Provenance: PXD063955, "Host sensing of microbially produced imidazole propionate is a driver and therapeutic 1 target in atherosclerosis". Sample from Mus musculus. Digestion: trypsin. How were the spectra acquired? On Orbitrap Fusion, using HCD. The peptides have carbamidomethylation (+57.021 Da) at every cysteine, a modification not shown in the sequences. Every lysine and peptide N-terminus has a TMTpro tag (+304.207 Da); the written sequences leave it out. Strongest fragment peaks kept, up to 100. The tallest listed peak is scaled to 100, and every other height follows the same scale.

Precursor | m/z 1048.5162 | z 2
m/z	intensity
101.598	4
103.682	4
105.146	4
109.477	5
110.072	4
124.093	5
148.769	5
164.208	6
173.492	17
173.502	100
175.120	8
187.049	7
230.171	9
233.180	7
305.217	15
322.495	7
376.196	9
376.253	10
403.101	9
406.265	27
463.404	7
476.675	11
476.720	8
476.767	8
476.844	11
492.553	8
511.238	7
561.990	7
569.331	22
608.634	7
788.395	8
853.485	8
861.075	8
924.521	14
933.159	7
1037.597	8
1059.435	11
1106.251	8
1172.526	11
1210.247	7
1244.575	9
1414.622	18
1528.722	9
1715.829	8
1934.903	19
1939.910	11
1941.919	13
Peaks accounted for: 175.120 y(1), 376.196 y(4), 1059.435 y(9), 1172.526 y(10), 1414.622 y(13), 406.265 b(1), 569.331 b(2), 853.485 b(5), 924.521 b(6), 1037.597 b(7), 305.217 whole tag
Candidate: TYLGNALVCTCYGGSR (99%)
Modifications: only the fixed ones
Calculated mass: 2095.0151 Da
Error: +1.3 ppm
Backbone bonds with an ion: 8 of 15
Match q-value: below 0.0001
Measured neutral mass: 2095.018 Da
Order taken from the database: G4-N5, V8-Y12, G13-S15